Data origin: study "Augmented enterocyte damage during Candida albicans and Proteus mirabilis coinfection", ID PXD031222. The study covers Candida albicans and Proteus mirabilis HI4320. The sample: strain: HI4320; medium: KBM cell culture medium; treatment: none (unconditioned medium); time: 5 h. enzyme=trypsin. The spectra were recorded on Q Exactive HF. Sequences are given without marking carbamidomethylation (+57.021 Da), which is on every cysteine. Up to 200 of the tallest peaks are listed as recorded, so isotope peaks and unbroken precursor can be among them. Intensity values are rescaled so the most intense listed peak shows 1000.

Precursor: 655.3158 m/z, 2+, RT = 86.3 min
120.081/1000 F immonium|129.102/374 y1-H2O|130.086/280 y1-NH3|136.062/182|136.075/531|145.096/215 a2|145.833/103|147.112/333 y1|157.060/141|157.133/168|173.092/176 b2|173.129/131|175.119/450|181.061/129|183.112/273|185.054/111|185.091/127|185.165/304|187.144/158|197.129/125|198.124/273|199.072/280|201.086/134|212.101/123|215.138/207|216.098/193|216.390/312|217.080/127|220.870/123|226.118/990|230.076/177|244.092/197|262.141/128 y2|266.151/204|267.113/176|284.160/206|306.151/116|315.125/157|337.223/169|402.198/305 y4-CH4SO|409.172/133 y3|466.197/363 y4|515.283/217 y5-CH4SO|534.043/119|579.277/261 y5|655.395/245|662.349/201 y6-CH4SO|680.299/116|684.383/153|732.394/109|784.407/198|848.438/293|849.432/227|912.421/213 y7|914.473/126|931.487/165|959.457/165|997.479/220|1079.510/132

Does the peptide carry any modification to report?
Yes, the peptide has oxidation on M9.

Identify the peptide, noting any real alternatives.
ATPQWFIGM(ox)DK
Probability correct: 99%